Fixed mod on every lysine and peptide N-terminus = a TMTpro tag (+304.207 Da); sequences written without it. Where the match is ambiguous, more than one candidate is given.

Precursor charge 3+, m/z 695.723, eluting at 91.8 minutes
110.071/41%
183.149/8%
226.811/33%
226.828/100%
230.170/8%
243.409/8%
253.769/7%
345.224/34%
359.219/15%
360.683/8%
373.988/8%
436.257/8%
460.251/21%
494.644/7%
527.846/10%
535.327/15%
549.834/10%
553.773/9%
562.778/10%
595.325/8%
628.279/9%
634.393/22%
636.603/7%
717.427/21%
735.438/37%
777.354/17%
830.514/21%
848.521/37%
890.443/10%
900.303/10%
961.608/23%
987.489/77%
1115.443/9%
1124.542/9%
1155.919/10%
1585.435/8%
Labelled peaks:
immonium H: 110.07
y3: 345.22
b1: 436.26
y4: 460.25
b2: 535.33
b7²⁺: 549.83
y10-H2O²⁺: 553.77
y10²⁺: 562.78
b3: 634.39
b4-H2O: 717.43
b4: 735.44
y7: 777.35
b5-H2O: 830.51
b5: 848.52
y8: 890.44
b6: 961.61
y9: 987.49
y10: 1124.54
Hits:
- MVVTLIHPIAMDDGLR [99%]
PTMs: only the fixed ones
Formula: C86[13C]7H158N22[15N]2O25S2
Calculated monoisotopic mass: 2084.1447 Da
Matched intensity: 61%
Backbone bonds with an ion: 11 of 15
Observed mass: 2084.147 Da
Residues the ladder does not order: A10-D12, G14-R16

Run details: Enzymatic digestion was performed using trypsin. The mass spectrometer used for acquisition was Orbitrap Fusion Lumos.